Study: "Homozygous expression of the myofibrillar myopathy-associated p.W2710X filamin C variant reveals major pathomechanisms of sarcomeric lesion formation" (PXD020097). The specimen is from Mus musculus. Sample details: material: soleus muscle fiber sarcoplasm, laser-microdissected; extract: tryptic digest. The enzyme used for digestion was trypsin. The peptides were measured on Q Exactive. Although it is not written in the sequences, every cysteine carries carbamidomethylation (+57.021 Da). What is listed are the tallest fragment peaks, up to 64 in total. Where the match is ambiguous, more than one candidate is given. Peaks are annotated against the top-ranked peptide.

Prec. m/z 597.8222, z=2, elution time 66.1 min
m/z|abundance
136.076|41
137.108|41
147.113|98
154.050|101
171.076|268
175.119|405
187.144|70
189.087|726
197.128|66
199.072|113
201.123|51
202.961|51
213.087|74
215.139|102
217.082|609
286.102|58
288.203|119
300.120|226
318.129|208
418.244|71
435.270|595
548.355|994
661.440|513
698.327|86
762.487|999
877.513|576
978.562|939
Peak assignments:
* 175.119 = y1
* 187.144 = internal-TI-CO
* 189.087 = a2
* 197.128 = internal-TI-H2O
* 199.072 = b2-H2O
* 215.139 = internal-TI
* 217.082 = b2
* 288.203 = y2
* 300.120 = b3-H2O
* 318.129 = b3
* 418.244 = y3-NH3
* 435.270 = y3
* 548.355 = y4
* 661.440 = y5
* 762.487 = y6
* 877.513 = y7
* 978.562 = y8
Ranked matches:
#1 SETDTIIFIR: very high
Modifications: none; Calculated monoisotopic mass: 1193.6292 Da; Bond coverage: 8 of 9; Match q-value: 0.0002; Protein match: Myosin-binding protein C, slow-type (Mybpc1, A0A571BEN1); Protein positions: 859-868; Measured neutral mass: 1193.630 Da